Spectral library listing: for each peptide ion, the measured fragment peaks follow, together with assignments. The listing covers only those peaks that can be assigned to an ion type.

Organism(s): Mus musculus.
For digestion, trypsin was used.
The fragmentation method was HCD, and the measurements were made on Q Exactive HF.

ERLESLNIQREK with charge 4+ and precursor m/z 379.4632
102.055; 52 [a1]
112.087; 10 [imm. R-NH3]
129.102; 43 [y1-H2O]
130.087; 25 [y1-NH3]
147.113; 36 [y1]
173.129; 49 [SL-CO internal]
183.113; 16 [SL-H2O internal]
200.140; 38 [LN-CO internal]
201.123; 100 [SL internal]
228.135; 14 [LN internal]
268.140; 66 [b2-H2O]
269.120; 20 [b2-NH3]
286.151; 27 [b2]
337.203; 26 [y5^2]
381.225; 50 [b3-H2O]
385.714; 14 [y6-NH3^2]
394.225; 61 [y6^2]
399.234; 15 [b3]
432.255; 9 [y3]
450.768; 20 [y7^2]
494.283; 26 [y8^2]
510.268; 22 [b4-H2O]
528.282; 14 [b4]
542.305; 12 [y4-H2O]
543.291; 14 [y4-NH3]
549.799; 9 [y9-H2O^2]
560.316; 64 [y4]
597.301; 33 [b5-H2O]
615.312; 20 [b5]
673.402; 24 [y5]
770.416; 12 [y6-NH3]
787.445; 33 [y6]
Certainty: firm, 99%